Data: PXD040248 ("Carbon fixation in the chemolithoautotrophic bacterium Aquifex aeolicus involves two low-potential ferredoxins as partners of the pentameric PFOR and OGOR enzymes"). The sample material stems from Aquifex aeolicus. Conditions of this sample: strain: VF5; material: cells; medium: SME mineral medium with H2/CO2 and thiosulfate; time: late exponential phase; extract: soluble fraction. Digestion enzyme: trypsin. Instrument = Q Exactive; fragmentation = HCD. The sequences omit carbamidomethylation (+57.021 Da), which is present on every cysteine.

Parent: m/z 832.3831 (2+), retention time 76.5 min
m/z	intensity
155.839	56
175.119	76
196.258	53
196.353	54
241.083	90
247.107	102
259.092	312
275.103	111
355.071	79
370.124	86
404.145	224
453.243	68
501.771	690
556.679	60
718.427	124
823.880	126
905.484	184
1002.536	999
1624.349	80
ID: [-17.0265]-QYEEEPPENYKVR (high)
Modifications: cyclisation to pyroglutamate on the N-terminus
Chemical formula: C74H106N18O26
Calculated monoisotopic mass: 1662.7526 Da
Error: -0.6 ppm
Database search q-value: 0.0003
Measured neutral mass: 1662.752 Da
Order not shown by the fragments: Q1-Y2, P7-V12
Peak assignments: 175.119 = y1; 241.083 = internal-EE-H2O; 247.107 = a2; 259.092 = internal-EE; 275.103 = b2; 404.145 = b3; 453.243 = y7++; 501.771 = y8++; 905.484 = y7; 1002.536 = y8